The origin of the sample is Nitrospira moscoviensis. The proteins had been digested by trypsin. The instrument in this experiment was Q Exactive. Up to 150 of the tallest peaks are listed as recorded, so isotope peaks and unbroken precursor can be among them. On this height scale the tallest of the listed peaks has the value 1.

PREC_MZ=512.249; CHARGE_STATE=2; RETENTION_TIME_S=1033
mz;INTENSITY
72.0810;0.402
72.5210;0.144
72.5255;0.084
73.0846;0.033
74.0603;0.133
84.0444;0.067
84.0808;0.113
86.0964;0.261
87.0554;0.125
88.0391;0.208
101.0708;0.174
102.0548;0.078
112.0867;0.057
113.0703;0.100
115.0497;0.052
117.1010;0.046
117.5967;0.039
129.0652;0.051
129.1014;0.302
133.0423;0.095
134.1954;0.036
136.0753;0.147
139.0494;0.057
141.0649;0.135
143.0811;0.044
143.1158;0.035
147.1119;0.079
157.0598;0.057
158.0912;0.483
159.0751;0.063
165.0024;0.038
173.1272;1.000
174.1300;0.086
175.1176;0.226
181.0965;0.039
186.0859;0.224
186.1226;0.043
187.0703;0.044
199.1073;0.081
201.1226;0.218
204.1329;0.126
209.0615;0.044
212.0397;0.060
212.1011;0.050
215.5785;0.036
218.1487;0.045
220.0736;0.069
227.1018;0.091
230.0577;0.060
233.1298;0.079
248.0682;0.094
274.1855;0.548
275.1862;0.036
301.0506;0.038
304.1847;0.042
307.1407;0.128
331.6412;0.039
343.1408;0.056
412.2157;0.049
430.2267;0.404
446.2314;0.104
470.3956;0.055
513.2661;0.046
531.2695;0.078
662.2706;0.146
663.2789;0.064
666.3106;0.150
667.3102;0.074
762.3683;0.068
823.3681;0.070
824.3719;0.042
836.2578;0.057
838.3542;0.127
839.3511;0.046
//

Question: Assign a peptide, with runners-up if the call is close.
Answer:
* TVEYTPEGK	almost certain

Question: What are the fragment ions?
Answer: 147.1119 y_1 | 204.1329 y_2 | 430.2267 y_4 | 531.2695 y_5 | 823.3681 y_7 | 201.1226 b_2 | 129.1014 y_1-H2O | 186.1226 y_2-H2O | 412.2157 y_4-H2O | 74.0603 a_1 | 173.1272 a_2 | 72.0810 imm(V) | 84.0444 imm(E-H2O) | 84.0808 imm(K-NH3) | 102.0548 imm(E) | 136.0753 imm(Y) | 73.0846 imm(V) iso1 | 174.1300 a_2 iso1 | 824.3719 y_7 iso1

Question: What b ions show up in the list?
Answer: b2.

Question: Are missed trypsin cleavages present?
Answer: Missed cleavages: none.